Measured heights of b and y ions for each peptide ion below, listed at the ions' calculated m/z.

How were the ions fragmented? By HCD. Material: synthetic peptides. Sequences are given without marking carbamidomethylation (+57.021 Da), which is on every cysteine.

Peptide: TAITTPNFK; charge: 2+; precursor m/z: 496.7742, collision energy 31
147.113 293 y(1)
173.092 835 b(2)
294.181 132 y(2)
387.224 4 b(4)
408.224 47 y(3)
410.732 23 y(7)²⁺
505.277 941 y(4)
585.324 33 b(6)
606.325 281 y(5)
699.367 33 b(7)
707.372 999 y(6)
820.456 484 y(7)
846.436 15 b(8)
891.493 66 y(8)

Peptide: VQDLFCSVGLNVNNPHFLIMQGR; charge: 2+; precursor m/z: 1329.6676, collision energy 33
175.119 186 y(1)
228.134 224 b(2)
232.140 131 y(2)
343.161 679 b(3)
360.199 183 y(3)
491.239 401 y(4)
604.324 204 y(5)
717.408 426 y(6)
864.476 266 y(7)
1001.535 140 y(8)
1098.588 999 y(9)
1212.631 216 y(10)
1326.674 427 y(11)
1425.742 183 y(12)
1539.785 247 y(13)
1709.890 462 y(15)

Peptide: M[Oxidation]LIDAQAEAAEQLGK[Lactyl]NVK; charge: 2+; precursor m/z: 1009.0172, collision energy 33
147.113 291 y(1)
246.181 80 y(2)
261.127 926 b(2)
360.224 288 y(3)
374.211 999 b(3)
489.238 356 b(4)
560.275 166 b(5)
560.340 163 y(4)
617.362 631 y(5)
730.446 458 y(6)
858.504 290 y(7)
987.547 299 y(8)
1058.584 428 y(9)
1129.621 444 y(10)
1258.664 488 y(11)
1329.701 728 y(12)
1457.759 222 y(13)
1528.797 272 y(14)
1643.823 434 y(15)